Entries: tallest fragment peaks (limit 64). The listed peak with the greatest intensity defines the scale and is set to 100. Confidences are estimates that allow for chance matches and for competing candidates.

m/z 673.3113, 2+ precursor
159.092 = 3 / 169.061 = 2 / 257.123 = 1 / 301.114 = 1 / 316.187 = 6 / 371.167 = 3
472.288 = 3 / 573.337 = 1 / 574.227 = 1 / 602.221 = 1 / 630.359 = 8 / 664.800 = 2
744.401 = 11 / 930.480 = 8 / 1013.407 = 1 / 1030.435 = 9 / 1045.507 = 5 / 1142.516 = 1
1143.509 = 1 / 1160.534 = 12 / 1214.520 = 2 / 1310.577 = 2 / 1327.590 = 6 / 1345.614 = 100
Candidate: GQDDWNGTRPSL
Certainty: secure, 99%
Theoretical neutral mass: 1344.6058 Da
Backbone bonds with an ion: 9 of 11
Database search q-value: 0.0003
Protein: KH domain-containing, RNA-binding, signal transduction-associated protein 1 (KHDRBS1, Q07666)
Position in protein: 412-423
Labelled peaks:
159.092: imm(W)
169.061: b2-NH3
301.114: b3
316.187: y3
472.288: y4
573.337: y5
574.227: a5
602.221: b5
630.359: y6
664.800: precursor-NH3^2+
744.401: y7
930.480: y8
1013.407: b9-NH3
1030.435: b9
1045.507: y9
1142.516: y10-H2O
1143.509: y10-NH3
1160.534: y10
1214.520: b11
1345.614: precursor

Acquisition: Derived from Homo sapiens. The peptides were analyzed without enzymatic digestion. Instrument = Orbitrap Fusion.